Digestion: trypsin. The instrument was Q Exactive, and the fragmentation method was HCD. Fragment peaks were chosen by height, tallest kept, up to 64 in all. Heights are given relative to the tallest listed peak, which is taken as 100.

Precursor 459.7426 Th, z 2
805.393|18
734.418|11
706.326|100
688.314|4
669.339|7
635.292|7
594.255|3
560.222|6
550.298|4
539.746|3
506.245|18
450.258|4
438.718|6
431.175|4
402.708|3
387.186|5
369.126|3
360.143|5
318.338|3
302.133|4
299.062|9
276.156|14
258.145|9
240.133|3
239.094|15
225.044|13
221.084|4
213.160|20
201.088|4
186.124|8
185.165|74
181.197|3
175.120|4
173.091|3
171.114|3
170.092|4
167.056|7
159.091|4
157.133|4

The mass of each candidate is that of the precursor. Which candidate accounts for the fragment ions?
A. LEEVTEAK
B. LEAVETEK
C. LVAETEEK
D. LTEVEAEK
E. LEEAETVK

C
Count of matched b and y ions: 1 for A, 3 for B, 6 for C, 2 for D and 1 for E.

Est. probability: 99%
Assigned peaks:
ion	m/z
y2+	276.16
y4+	506.25
y5+	635.29
y6+	706.33
y7+	805.39
b2+	213.16
y2-H2O+	258.15
y3-H2O+	387.19
y6-H2O+	688.31
a2+	185.17
int. VA	171.11
int. AE-CO	173.09
int. AE	201.09
int. AET	302.13
int. ETE	360.14
int. AETE	431.18